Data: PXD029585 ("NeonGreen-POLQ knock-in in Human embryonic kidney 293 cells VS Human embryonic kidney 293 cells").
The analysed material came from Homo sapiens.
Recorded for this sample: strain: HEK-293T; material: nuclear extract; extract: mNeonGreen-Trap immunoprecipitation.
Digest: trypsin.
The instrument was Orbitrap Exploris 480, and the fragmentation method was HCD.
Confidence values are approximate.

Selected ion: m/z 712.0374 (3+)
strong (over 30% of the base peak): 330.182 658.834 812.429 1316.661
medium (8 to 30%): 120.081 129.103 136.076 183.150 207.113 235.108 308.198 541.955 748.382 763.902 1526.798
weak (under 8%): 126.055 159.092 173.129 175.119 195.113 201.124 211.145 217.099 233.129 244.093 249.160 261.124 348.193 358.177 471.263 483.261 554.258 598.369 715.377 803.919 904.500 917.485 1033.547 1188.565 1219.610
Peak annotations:
904.500  y8
1033.547  y9 +E
1219.610  y11 +GE
1316.661  y12 +P
658.834  y12++
715.377  y13++ +I
1526.798  y14 +P
763.902  y14++
812.429  y15++ +P
235.108  b2 +FS
348.193  b3 +I
129.103  y1-H2O
803.919  y15-NH3++
217.099  b2-H2O
330.182  b3-H2O
207.113  a2
173.129  int SI-CO
183.150  int PI-CO
195.113  int PP
201.124  int SI
211.145  int PI
233.129  int YP-CO
261.124  int YP
308.198  int PPI
358.177  int YPP
471.263  int IYPP
120.081  Imm-F
136.076  Imm-Y
159.092  Imm-W
Candidate peptides:
* FSIYPPIPGEESSLRWAGK: 0.99
Modifications: none; Elemental formula: C100H148N24O28; Calculated monoisotopic mass: 2133.0895 Da; Explained intensity: 87%; Backbone bonds with an ion: 9 of 18; Protein match: Small ribosomal subunit protein uS11m (MRPS11, P82912); Residues: 60-78; Taxon: Homo sapiens; Measured neutral mass: 2133.090 Da; Order taken from the database: F1-S2, G9-E10, S12-K19